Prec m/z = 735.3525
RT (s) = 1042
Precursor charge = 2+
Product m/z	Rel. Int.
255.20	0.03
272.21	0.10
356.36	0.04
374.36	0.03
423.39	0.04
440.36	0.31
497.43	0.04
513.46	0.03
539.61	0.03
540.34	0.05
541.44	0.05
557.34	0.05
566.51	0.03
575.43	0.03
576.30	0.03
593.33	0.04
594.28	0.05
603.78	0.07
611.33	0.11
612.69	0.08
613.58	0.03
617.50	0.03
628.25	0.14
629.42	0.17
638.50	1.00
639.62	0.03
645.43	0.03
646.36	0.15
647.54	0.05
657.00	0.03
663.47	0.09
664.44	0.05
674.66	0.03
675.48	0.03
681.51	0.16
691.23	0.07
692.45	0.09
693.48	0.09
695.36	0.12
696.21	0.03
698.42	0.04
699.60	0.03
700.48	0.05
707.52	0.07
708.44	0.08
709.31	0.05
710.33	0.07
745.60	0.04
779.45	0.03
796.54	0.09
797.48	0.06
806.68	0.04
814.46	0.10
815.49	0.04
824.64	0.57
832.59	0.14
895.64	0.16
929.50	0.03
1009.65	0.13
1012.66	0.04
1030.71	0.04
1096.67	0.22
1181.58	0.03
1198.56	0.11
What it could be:
- TGSQSNAVSPTPAPR, almost certain, 99%
Chemical formula: C60H100N20O23 | Calculated monoisotopic mass: 1468.7270 Da | Explained intensity: 64% | Cleavages seen: 8 of 14 | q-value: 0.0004 | Neutral mass: 1468.690 Da | Peptide ends: one end was not made by the enzyme | Residues the ladder does not order: T1-Q4, V8-S9, P12-A13, P14-R15
Fragment assignments: {"255.20": "y2-NH3", "272.21": "y2", "356.36": "b4-H2O", "374.36": "b4", "423.39": "y4-NH3", "440.36": "y4", "541.44": "y5", "557.34": "b6-H2O", "575.43": "b6", "629.42": "b7-NH3", "638.50": "y6", "639.62": "y6 13C", "646.36": "b7", "647.54": "b7 13C", "707.52": "y7-H2O", "708.44": "y7-NH3", "814.46": "b9-H2O", "824.64": "y8", "832.59": "b9", "895.64": "y9", "929.50": "b10", "1009.65": "y10", "1012.66": "b11-H2O", "1030.71": "b11", "1096.67": "y11", "1181.58": "b13-NH3", "1198.56": "b13"}

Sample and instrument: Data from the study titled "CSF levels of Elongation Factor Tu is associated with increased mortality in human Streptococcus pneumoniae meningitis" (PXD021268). Taxon: Homo sapiens. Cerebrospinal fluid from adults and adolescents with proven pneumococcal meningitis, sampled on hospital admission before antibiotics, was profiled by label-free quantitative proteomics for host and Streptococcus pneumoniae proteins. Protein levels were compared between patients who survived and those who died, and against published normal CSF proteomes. Recorded for this sample: material: cerebrospinal fluid; clinical group: pneumococcal meningitis; time: hospital admission, before antibiotics. The peptides come from proteins digested with trypsin. Precursors were fragmented using CID; instrument: LTQ Orbitrap. Fragment masses are of low resolution, good to about 0.5 m/z.